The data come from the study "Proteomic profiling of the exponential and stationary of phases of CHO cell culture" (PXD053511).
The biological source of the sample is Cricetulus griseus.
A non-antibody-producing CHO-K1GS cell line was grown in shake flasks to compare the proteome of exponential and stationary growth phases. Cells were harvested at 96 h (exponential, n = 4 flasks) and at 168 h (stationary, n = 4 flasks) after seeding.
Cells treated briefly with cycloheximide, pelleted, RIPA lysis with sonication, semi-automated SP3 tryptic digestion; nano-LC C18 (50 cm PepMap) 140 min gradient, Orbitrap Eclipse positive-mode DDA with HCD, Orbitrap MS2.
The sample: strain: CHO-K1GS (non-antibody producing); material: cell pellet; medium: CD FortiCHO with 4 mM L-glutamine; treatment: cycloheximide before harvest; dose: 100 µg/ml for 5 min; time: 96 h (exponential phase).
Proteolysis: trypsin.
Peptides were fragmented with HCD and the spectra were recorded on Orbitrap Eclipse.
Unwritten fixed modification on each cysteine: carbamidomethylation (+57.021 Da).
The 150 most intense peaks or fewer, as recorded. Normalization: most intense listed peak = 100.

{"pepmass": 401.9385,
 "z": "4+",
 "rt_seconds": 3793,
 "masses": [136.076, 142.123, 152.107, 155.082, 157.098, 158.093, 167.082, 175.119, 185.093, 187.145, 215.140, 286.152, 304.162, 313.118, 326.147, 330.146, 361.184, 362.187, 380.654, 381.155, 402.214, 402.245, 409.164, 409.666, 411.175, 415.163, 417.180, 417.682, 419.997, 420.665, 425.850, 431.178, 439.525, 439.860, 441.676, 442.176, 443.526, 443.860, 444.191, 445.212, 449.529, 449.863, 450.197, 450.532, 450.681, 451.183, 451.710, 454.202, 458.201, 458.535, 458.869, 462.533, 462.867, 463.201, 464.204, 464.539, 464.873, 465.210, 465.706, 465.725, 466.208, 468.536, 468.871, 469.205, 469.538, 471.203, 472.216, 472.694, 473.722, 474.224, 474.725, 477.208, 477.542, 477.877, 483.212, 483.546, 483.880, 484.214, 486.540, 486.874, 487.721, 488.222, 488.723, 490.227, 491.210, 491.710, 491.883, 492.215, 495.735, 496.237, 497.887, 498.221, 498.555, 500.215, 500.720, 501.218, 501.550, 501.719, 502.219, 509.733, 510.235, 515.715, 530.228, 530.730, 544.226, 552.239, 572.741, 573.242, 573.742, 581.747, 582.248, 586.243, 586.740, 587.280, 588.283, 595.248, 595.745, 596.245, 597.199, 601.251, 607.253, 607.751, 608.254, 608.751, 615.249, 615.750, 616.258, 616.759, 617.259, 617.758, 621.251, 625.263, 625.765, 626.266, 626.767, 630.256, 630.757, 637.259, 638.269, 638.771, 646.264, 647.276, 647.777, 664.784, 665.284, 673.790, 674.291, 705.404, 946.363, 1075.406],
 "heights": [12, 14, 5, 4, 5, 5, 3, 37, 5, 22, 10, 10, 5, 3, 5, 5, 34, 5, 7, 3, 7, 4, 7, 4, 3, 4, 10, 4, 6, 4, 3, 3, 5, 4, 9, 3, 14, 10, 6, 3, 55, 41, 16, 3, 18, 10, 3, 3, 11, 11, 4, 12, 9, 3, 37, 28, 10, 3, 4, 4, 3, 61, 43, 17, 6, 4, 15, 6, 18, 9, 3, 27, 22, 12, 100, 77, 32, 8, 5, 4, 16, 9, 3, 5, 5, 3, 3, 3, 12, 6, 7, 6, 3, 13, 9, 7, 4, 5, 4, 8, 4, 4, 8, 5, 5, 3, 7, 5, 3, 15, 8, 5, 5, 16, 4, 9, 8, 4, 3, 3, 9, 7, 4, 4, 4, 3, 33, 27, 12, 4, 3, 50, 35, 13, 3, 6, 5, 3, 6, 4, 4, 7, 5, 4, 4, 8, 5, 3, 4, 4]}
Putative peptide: ITPSYVAFTPEGER, carrying a calcium ion in place of two protons (+37.947 Da) at an undetermined site
Probability correct: 0.90
Measured neutral mass: 1603.725 Da
What each peak is:
  175.12 y(1)
  304.16 y(2)
  361.18 y(3)
  313.12 y(5)(2+)
  472.69 y(8)(2+)
  647.28 y(11)(2+)
  215.14 b(2)
  158.09 y(1)-17
  286.15 y(2)-18
  595.25 y(10)-17(2+)
  638.27 y(11)-18(2+)
  187.15 a(2)
  136.08 immonium Y
  362.19 y(3)+i
  595.75 y(10)-17(2+)+i
  596.25 y(10)-17(2+)+2i
  638.77 y(11)-18(2+)+i
  647.78 y(11)(2+)+i